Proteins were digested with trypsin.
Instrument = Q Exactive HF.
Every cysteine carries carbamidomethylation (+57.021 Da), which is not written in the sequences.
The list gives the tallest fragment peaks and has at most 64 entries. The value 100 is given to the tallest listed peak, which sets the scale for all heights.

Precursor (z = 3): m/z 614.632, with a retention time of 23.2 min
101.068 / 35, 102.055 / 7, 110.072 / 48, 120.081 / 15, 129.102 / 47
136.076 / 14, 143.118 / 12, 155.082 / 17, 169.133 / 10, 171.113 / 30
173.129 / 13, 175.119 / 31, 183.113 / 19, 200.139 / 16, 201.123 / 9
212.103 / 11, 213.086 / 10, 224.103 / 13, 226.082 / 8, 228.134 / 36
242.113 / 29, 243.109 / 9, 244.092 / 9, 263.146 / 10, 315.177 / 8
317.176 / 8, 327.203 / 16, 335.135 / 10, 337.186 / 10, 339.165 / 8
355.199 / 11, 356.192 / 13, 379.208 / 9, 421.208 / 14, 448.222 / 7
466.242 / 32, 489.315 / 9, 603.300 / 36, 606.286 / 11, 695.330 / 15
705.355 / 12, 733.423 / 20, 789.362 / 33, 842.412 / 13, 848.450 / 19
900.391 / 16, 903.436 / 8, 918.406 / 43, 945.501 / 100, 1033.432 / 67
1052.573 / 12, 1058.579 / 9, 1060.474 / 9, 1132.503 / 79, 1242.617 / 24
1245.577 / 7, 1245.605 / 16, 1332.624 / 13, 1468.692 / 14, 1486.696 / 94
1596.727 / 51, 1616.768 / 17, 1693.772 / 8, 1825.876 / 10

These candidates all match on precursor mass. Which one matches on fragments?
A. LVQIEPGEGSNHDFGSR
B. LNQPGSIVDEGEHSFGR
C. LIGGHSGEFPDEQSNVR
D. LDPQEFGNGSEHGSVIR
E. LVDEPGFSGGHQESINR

B
Series b and y, matched ions: 2 for A, 14 for B, 1 for C, 1 for D and 1 for E.

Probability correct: 0.99
Assigned peaks:
- y14, 1486.696
- y10, 1132.503
- y9, 1033.432
- y15-H2O, 1596.727
- Imm-H, 110.072
- y8, 918.406
- y5, 603.300
- b2, 228.134
- y7, 789.362
- y4, 466.242
- y1, 175.119
- PGS internal, 242.113
- SI-H2O internal, 183.113
- PG internal, 155.082
- y8-H2O, 900.391
- a2, 200.139
- Imm-F, 120.081
- y13++, 695.330
- y14-H2O, 1468.692
- SI-CO internal, 173.129
- y12, 1332.624
- b3, 356.192
- PGS-H2O internal, 224.103
- PGSI internal, 355.199
- NQ internal, 243.109
- y3, 379.208
- SI internal, 201.123
- b3-NH3, 339.165
- y11, 1245.577
- Imm-E, 102.055